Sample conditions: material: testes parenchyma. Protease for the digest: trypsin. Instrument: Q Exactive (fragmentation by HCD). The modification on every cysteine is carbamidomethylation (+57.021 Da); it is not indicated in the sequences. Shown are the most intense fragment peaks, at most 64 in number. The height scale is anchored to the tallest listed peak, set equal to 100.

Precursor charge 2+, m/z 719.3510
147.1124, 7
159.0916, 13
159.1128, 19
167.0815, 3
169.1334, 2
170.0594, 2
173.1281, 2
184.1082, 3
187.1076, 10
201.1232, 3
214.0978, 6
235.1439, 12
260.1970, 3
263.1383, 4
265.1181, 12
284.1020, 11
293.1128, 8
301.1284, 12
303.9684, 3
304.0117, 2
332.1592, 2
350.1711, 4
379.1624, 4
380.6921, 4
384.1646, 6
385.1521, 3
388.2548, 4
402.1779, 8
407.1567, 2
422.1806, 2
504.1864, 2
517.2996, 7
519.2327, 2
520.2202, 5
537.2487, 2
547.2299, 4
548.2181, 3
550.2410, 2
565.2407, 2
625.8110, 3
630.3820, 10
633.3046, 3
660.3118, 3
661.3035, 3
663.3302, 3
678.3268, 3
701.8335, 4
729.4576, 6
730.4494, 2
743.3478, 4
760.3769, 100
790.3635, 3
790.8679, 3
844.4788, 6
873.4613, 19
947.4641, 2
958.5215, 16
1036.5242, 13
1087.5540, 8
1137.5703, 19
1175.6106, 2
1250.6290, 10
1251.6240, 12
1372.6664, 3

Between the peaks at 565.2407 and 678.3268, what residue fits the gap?
Here the gap is 113.0861, a match for leucine or isoleucine (L/I) with its residue mass of 113.0841.

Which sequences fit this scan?
1. WNTYIPLQCSR: 99%

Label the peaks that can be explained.
- immonium W, 159.0916
- internal TY, 265.1181
- b2-NH3, 284.1020
- b2, 301.1284
- internal NTY, 379.1624
- y6 2+, 380.6921
- b3-H2O, 384.1646
- b3-NH3, 385.1521
- b3, 402.1779
- y3, 422.1806
- a4, 537.2487
- b4-H2O, 547.2299
- b4-NH3, 548.2181
- y4, 550.2410
- b4, 565.2407
- b5-H2O, 660.3118
- b5-NH3, 661.3035
- y5, 663.3302
- b5, 678.3268
- y6-NH3, 743.3478
- y6, 760.3769
- y7, 873.4613
- y8, 1036.5242
- y9, 1137.5703
- y10, 1251.6240
Probable second peptide in the scan: SVYENDVLEQLK [z=2] - y1 147.1124, b2 187.1076, y2 260.1970, b3 350.1711, y3 388.2548, y4 517.2996, y5 630.3820, y7 844.4788, y8 958.5215, y10 1250.6290